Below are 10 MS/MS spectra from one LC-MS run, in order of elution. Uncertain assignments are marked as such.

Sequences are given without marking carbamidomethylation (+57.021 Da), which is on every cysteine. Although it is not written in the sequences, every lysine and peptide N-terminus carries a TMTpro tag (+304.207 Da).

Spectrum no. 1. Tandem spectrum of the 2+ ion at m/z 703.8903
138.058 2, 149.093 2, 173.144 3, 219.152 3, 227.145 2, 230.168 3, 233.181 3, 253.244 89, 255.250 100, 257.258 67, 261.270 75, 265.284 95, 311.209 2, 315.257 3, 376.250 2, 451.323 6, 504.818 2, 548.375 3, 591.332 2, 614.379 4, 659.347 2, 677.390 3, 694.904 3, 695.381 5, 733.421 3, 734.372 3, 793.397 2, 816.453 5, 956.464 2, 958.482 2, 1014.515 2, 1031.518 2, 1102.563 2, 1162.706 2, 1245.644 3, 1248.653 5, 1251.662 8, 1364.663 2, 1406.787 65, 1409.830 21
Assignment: ATNSDYK (very weak)
Assignments:
* 376.250 = b1+
* 451.323 = y1+
* 591.332 = b3+
* 614.379 = y2+
* 695.381 = p-NH3++
* 793.397 = b5+
* 816.453 = y4+
* 956.464 = b6+
* 1014.515 = y6-NH3+
* 1031.518 = y6+

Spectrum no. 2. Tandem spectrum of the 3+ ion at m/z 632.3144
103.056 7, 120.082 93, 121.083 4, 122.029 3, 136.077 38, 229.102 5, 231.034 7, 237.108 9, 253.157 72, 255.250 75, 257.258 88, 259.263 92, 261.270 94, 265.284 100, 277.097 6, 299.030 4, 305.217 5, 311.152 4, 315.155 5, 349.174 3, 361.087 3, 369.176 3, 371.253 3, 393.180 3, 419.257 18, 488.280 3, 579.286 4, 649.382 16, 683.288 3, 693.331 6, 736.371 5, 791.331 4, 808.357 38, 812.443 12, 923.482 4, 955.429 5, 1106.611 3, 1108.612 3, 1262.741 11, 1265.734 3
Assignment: NCNDFQYES[-18.0106]K (weak); NCNDFQYE[-18.0106]SK (very weak)
Assignments under the best match:
* 120.082 = immonium F
* 136.077 = immonium Y
* 419.257 = b1+
* 579.286 = b2+
* 649.382 = y3+
* 693.331 = b3+
* 791.331 = b4-NH3+
* 808.357 = b4+
* 812.443 = y4+
* 923.482 = y5-NH3+
* 955.429 = b5+

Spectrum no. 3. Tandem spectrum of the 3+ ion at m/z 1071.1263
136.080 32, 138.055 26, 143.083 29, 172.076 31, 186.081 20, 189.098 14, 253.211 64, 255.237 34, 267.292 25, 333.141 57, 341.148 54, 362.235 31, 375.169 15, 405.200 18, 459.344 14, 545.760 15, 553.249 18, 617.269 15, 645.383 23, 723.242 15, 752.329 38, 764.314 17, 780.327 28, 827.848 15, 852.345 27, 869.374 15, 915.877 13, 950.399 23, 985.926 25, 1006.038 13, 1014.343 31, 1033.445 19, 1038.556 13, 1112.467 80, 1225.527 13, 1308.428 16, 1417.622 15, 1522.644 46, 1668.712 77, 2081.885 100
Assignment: GP[+15.9949]P[+15.9949]GP[+15.9949]P[+15.9949]GYCDSSQCASIPYNGQGYP[+15.9949]GSG (very weak)
Assignments:
* 333.141 = y4+
* 341.148 = int GP[+15.9949]P[+15.9949]G
* 362.235 = b1+
* 617.269 = int PYNGQG
* 852.345 = y9+
* 1112.467 = y11+
* 1225.527 = y12+
* 1522.644 = b12-H2O+
* 1668.712 = b13+
* 2081.885 = b17-H2O+

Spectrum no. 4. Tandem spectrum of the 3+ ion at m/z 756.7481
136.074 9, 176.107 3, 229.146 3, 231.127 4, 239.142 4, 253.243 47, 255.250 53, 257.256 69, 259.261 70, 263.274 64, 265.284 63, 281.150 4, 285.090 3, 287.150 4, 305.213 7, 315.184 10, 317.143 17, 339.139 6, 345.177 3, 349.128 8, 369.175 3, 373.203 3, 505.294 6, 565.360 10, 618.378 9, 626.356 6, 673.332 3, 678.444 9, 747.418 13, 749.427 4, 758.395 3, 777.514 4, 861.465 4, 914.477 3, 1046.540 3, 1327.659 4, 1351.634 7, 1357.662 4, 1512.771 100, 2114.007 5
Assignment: EALENANTNTEVLKN (strong)
Assignments:
* 305.213 = cleaved tag
* 505.294 = b2+
* 565.360 = y2+
* 618.378 = b3+
* 678.444 = y3+
* 747.418 = b4+
* 777.514 = y4+
* 861.465 = b5+
* 914.477 = b6-H2O+
* 1046.540 = b7+

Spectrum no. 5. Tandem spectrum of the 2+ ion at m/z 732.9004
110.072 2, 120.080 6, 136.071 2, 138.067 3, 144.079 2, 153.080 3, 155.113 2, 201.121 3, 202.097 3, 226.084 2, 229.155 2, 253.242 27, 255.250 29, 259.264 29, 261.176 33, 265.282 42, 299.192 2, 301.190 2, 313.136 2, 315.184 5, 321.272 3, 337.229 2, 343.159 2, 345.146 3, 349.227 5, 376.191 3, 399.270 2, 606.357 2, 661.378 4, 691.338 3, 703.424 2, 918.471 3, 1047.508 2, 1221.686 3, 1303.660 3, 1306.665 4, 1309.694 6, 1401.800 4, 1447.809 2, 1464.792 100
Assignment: LENLVTDSNR (moderate)
Assignments:
* 376.191 = y3+
* 661.378 = b3+
* 691.338 = y6+
* 918.471 = y8+
* 1047.508 = y9+
* 1464.792 = p+

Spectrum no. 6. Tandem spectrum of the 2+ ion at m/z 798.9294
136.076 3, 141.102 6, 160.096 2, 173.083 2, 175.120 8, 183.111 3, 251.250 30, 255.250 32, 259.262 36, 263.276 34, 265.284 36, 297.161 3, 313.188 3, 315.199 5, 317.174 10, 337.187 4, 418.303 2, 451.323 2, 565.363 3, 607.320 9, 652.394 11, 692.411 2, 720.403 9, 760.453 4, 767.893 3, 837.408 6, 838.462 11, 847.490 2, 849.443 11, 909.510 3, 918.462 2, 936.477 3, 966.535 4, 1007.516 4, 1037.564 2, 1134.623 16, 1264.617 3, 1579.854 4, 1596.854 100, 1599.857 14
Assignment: IQVDSPYDISR (weak)
Assignments:
* 136.076 = immonium Y
* 175.120 = y1+
* 418.303 = b1+
* 760.453 = b4+
* 837.408 = y7+
* 847.490 = b5+

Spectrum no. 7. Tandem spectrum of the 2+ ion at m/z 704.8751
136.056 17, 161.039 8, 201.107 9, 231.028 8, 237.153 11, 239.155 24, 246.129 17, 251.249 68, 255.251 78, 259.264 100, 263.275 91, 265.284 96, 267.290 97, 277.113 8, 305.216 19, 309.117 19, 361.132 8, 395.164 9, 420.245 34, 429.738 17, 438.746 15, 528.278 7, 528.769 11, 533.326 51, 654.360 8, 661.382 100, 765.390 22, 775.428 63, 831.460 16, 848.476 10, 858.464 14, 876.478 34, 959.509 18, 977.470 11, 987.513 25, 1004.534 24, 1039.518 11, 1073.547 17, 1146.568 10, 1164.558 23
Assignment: DIQNTQCLL (very strong)
Assignments:
* 305.216 = cleaved tag
* 420.245 = b1+
* 533.326 = b2+
* 661.382 = b3+
* 775.428 = b4+
* 848.476 = a5+
* 858.464 = b5-H2O+
* 876.478 = b5+
* 987.513 = b6-NH3+
* 1004.534 = b6+
* 1146.568 = b7-H2O+
* 1164.558 = b7+

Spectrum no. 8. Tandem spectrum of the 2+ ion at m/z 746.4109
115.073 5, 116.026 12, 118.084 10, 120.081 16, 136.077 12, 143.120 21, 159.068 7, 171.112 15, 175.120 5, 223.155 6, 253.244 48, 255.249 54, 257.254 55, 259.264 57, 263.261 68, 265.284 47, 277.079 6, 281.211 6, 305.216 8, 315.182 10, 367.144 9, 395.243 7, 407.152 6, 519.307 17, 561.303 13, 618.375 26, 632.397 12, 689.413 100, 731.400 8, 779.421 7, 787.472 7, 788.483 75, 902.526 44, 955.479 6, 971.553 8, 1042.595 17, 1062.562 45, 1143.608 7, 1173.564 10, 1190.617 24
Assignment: VDVAVNCAGIAV (very strong)
Assignments:
* 118.084 = y1+
* 171.112 = y2-H2O+
* 305.216 = cleaved tag
* 519.307 = b2+
* 618.375 = b3+
* 689.413 = b4+
* 788.483 = b5+
* 902.526 = b6+
* 1062.562 = b7+
* 1190.617 = b9+

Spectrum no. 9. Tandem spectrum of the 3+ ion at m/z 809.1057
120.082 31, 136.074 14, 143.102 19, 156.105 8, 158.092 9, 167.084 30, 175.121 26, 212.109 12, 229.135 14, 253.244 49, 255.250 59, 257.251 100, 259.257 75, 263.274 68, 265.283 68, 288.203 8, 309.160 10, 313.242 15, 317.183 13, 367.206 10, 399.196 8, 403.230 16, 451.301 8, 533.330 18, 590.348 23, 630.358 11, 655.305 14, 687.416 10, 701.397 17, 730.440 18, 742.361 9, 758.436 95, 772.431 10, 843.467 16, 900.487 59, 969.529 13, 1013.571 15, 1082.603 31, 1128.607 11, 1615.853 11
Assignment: DLGPAPNLSQDLGAAALNDLR (very strong)
Assignments:
* 158.092 = y1-NH3+
* 175.121 = y1+
* 288.203 = y2+
* 403.230 = y3+
* 533.330 = b2+
* 590.348 = b3+
* 630.358 = y5+
* 655.305 = int PNLSQD
* 701.397 = y6+
* 730.440 = a5+
* 758.436 = b5+
* 772.431 = y7+
* 843.467 = y8+
* 900.487 = y9+
* 969.529 = b7+
* 1013.571 = y10+
* 1082.603 = b8+
* 1128.607 = y11+

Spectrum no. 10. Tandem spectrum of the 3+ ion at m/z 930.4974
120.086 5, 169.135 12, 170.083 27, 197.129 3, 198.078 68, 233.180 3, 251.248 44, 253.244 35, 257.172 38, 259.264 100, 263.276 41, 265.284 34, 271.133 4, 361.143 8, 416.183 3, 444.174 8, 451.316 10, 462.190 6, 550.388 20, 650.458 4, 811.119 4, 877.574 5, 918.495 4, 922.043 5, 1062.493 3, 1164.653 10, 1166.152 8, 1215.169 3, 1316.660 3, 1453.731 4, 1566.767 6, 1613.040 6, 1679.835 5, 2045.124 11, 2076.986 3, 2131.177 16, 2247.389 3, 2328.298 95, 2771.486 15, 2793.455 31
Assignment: SSGGYTALHLAAM[+15.9949]HGHVEVVK picked at isotope +1 (weak); PRHDWHQTGGEVTISVYAK (very weak)
Assignments under the best match:
* 451.316 = y1+
* 550.388 = y2+
* 877.574 = y5+

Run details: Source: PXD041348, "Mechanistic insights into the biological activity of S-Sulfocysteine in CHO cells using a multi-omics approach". The sample was taken from Cricetulus griseus. The study examines how S-sulfocysteine, a cysteine derivative used in feeds, is taken up and metabolized by antibody-producing CHO-K1 GS cells during a fed-batch process. Cells fed cysteine or S-sulfocysteine were sampled over culture days for metabolomics and TMT-based proteomics. These runs are high-pH fractions of one TMT-multiplexed day-10 proteome sample. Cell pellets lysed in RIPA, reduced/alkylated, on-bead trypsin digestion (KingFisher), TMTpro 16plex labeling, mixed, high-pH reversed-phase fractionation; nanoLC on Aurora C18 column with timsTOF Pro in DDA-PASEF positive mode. Experimental condition: run type: fraction series; strain: CHO-K1 GS; material: cells; extract: tryptic peptides, high pH reversed-phase fraction; fraction: fraction 2. Cleavage enzyme: trypsin. For these measurements the instrument was timsTOF Pro.